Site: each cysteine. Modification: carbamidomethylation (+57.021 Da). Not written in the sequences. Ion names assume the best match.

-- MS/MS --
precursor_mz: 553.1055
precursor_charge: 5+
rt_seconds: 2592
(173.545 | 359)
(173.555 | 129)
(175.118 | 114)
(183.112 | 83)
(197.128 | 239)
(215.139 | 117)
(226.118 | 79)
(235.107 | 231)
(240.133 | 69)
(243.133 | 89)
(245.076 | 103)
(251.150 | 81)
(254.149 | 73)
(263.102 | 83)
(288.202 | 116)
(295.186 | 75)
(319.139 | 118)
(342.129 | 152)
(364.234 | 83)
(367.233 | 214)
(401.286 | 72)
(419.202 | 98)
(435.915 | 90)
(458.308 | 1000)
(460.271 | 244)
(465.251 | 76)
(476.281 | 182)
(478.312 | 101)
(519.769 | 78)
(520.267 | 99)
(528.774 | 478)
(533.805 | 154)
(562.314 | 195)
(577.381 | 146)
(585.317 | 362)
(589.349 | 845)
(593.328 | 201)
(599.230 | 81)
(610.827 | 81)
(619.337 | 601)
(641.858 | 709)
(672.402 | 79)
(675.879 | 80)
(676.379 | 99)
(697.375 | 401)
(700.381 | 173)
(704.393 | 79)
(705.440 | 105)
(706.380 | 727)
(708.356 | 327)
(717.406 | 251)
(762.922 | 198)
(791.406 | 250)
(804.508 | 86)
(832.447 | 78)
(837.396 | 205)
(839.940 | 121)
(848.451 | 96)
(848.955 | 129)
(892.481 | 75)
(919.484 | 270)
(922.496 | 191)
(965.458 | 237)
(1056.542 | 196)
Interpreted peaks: 476.281 (y4); 295.186 (y5(2+)); 197.128 (y5(3+)); 704.393 (y6); 832.447 (y7); 919.484 (y8); 1056.542 (y9); 528.774 (y9(2+)); 585.317 (y10(2+)); 641.858 (y11(2+)); 706.380 (y12(2+)); 762.922 (y13(2+)); 848.451 (y15(2+)); 478.312 (b4); 577.381 (b5); 705.440 (b6); 804.508 (b7); 460.271 (b8(2+)); 533.805 (b9(2+)); 562.314 (b10(2+)); 619.337 (b11(2+)); 675.879 (b12(2+)); 519.769 (y9-H2O(2+)); 520.267 (y9-NH3(2+)); 697.375 (y12-H2O(2+)); 839.940 (y15-NH3(2+)); 610.827 (b11-NH3(2+)); 215.139 (int(IE-CO)); 235.107 (int(DF-CO)); 243.133 (int(IE)); 251.150 (int(HL)); 263.102 (int(DF)); 319.139 (int(FGN)); 364.234 (int(IIH)); 676.379 (b12(2+) 13C); 848.955 (y15(2+) 13C)
Match: VKHLVQVDFGNIEIIHSQDLSNKK (secure, 99%)
Formula: C123H201N35O37
Matched intensity: 56%
Backbone bonds with an ion: 17 of 23
From protein: E3 ubiquitin-protein ligase RNF213 (Rnf213, E9Q555)
Protein positions: 1144-1167
Species: Mus musculus

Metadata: The sample is from Mus musculus. Experimental condition: material: macrophage protein extract; treatment: LPS stimulation overnight; dose: 500 ng/ml LPS; extract: immunoprecipitation with biotinylated monoclonal antibody. The peptides come from proteins digested with trypsin. Fragmentation: HCD; instrument: Orbitrap Fusion Lumos.